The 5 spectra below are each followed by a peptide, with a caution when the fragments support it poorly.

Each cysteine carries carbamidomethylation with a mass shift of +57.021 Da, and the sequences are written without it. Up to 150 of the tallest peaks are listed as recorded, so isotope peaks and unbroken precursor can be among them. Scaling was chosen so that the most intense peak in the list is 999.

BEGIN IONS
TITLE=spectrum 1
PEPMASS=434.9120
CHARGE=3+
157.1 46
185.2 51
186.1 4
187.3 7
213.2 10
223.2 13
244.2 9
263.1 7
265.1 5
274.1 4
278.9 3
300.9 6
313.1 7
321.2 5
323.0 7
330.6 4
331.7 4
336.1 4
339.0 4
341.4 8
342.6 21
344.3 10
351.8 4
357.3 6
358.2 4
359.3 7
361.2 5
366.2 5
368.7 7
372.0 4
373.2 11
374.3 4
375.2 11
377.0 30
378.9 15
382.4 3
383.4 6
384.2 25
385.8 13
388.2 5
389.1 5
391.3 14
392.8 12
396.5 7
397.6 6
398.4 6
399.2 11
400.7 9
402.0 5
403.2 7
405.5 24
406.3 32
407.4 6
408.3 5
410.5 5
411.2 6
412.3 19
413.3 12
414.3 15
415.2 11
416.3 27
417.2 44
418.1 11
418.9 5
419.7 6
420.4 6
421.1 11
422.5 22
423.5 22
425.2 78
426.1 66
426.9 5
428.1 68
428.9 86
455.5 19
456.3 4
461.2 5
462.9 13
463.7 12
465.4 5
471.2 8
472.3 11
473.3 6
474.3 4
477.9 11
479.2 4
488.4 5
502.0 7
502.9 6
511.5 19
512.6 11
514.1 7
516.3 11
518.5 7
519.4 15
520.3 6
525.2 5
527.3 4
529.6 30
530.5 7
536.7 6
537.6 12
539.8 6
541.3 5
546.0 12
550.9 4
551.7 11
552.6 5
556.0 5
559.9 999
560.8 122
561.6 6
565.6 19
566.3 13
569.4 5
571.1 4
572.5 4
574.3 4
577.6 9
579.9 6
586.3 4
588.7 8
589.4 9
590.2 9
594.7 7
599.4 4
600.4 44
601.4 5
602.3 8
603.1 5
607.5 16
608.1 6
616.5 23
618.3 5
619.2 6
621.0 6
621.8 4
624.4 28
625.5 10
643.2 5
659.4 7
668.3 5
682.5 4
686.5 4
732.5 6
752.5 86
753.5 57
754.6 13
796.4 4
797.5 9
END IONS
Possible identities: unassigned

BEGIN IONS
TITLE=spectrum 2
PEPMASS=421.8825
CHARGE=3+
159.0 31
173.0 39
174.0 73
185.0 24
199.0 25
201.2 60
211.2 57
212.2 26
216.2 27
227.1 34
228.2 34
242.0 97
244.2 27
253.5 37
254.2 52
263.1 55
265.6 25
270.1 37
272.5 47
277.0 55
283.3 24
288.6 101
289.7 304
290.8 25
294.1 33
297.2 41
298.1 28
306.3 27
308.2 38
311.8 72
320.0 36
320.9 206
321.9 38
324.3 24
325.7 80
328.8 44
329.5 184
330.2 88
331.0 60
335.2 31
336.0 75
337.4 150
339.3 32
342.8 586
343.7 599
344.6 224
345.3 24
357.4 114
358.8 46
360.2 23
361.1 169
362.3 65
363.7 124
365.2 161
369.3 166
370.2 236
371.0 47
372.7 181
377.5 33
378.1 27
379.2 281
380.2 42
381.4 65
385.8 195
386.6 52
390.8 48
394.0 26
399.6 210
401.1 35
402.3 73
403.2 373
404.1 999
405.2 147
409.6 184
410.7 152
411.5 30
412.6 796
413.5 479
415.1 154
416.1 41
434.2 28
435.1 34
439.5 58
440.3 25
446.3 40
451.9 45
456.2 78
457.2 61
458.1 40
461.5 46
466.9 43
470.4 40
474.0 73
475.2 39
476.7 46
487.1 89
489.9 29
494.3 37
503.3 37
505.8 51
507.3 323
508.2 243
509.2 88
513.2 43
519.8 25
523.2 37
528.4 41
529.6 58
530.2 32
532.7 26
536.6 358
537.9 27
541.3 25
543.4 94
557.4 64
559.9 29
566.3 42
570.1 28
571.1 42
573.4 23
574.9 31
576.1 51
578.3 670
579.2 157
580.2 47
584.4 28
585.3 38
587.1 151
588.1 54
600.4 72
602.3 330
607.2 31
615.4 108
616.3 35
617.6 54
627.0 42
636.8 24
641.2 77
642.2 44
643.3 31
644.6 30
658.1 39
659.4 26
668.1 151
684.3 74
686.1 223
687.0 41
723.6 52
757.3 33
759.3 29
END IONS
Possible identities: unknown

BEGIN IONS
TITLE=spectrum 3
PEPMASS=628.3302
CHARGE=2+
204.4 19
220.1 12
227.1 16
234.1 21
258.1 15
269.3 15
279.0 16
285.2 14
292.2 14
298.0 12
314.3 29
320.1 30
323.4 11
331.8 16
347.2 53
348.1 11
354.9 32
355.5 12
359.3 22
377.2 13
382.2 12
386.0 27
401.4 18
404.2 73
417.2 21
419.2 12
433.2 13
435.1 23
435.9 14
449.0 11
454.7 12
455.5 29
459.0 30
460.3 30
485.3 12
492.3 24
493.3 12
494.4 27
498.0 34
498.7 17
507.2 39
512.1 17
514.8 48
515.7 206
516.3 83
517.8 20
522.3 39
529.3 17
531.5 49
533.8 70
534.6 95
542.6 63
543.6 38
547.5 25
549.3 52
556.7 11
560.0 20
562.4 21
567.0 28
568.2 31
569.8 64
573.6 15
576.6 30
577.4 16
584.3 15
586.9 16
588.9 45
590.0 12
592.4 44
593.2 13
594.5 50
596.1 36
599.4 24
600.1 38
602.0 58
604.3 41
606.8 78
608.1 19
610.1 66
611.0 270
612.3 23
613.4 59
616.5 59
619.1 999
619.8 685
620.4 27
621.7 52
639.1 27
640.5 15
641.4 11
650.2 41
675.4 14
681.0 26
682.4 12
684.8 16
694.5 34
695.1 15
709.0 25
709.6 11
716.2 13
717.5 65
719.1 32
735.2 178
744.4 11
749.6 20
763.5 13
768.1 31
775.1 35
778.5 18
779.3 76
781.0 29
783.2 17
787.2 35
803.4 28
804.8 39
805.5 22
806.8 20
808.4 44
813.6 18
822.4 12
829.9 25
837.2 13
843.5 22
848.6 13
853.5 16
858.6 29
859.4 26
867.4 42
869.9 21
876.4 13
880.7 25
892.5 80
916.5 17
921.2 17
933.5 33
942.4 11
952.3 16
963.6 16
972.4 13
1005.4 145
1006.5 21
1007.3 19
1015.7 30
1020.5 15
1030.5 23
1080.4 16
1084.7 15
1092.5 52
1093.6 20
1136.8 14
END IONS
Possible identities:
  QPPESQELLSK (confidence 0.95)
Mods: none
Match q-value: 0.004
Stretches of unproven order: Q1-P2, E4-S5, Q6-L8, S10-K11
Matched peaks: 234.1 is y2+; 347.2 is y3+; 515.7 is y9++; 522.3 is b5-NH3+; 619.1 is parent-H2O++; 650.2 is b6-NH3+; 717.5 is y6+; 779.3 is b7-NH3+; 892.5 is b8-NH3+; 933.5 is y8+; 1005.4 is b9-NH3+; 1006.5 is b9-NH3+ iso1; 1030.5 is y9+; 1092.5 is b10-NH3+; 1093.6 is b10-NH3+ iso1

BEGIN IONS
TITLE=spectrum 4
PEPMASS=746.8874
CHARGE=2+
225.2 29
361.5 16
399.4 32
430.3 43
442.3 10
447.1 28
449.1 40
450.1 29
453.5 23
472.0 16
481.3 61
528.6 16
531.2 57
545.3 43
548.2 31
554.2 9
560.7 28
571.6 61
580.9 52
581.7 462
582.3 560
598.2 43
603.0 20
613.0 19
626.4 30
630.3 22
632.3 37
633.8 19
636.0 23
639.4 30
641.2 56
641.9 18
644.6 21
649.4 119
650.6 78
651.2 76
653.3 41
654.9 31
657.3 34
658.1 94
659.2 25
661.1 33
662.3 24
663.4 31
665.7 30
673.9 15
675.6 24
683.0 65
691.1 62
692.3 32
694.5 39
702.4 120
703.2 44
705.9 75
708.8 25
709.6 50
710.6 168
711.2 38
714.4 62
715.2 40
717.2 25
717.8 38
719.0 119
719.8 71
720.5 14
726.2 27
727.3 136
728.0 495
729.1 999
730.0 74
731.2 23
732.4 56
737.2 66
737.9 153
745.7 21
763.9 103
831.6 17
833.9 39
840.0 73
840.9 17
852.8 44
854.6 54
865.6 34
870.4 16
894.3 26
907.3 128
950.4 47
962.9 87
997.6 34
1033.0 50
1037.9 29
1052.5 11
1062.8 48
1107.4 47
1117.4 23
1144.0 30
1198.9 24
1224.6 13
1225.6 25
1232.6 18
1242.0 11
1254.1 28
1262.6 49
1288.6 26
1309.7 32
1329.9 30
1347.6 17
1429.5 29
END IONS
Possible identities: no confident match

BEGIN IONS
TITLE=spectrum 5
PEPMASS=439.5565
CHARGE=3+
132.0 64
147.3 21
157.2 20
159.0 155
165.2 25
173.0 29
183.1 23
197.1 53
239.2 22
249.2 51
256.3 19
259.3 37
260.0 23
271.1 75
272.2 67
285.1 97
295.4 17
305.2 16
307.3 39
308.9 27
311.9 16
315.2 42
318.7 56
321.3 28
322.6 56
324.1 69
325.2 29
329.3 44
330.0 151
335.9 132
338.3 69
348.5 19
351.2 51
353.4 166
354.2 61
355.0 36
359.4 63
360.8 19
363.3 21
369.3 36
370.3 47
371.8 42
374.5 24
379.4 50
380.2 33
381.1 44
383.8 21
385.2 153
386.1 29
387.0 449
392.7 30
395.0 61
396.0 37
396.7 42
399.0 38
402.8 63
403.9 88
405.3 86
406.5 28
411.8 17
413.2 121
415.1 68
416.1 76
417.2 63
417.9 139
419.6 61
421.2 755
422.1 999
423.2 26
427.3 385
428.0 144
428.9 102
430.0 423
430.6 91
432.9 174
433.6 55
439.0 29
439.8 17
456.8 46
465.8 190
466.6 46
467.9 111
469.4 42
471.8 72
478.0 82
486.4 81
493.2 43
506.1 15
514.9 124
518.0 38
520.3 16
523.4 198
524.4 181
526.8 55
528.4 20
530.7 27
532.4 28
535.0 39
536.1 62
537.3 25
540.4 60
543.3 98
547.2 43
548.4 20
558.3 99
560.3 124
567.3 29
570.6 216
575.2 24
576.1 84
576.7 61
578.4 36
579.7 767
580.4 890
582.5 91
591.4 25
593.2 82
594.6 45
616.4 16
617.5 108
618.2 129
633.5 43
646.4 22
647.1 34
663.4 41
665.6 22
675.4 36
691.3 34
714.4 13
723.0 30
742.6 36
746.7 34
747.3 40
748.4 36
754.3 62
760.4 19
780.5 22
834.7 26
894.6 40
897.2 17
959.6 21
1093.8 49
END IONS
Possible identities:
  SAIDTSARPEGGR (confidence 0.98)
Mods: none
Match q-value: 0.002
Stretches of unproven order: S1-A2, T5-A7, R8-P9, E10-G11, G12-R13
Matched peaks: 159.0 is b2+; 335.9 is y6++; 387.0 is b4+; 417.9 is y4+; 465.8 is y9++; 514.9 is y5+ or b10++; 523.4 is y10++; 543.3 is b11++; 570.6 is y11-H2O++; 579.7 is y11++

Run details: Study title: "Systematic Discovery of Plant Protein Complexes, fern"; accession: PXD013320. Material from Ceratopteris richardii was analysed. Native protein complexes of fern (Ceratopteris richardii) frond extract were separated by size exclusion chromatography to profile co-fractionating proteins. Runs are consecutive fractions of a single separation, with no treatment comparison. Enzyme used for proteolysis: trypsin. The data come from Orbitrap Fusion. Fragment masses are of low resolution, good to about 0.5 m/z.